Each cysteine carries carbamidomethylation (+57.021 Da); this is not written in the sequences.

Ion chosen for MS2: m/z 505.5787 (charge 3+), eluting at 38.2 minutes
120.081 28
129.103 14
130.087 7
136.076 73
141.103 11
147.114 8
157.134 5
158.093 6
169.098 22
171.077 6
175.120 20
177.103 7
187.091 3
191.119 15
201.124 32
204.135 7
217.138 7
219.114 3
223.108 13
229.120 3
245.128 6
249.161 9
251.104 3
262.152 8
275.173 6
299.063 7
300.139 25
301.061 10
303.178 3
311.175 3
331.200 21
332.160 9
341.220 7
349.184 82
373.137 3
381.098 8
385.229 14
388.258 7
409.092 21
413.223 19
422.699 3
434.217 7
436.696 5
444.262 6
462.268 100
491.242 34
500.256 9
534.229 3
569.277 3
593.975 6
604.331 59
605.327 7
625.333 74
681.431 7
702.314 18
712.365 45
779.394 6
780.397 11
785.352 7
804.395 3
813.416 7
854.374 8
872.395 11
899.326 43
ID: PAMISSDTSYLSSR [99%]
Mods: none | Formula: C63H103N17O24S | Share of listed intensity explained: 58% | Backbone bonds with an ion: 11 of 13 | Measured neutral mass: 1513.714 Da | Stretches of unproven order: P1-A2, S6-D7
Fragment matches: 175.120 y1 | 262.152 y2 | 349.184 y3 | 462.268 y4 | 625.333 y5 | 712.365 y6 | 813.416 y7 | 169.098 b2 | 300.139 b3 | 413.223 b4 | 500.256 b5 | 702.314 b7 | 158.093 y1-NH3 | 245.128 y2-NH3 | 332.160 y3-NH3 | 444.262 y4-H2O | 569.277 b6-H2O | 785.352 b8-H2O | 141.103 a2 | 385.229 a4 | 201.124 IS internal | 223.108 SY-CO internal | 251.104 SY internal | 136.076 imm(Y)

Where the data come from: The sample comes from Homo sapiens. Fragmentation by HCD.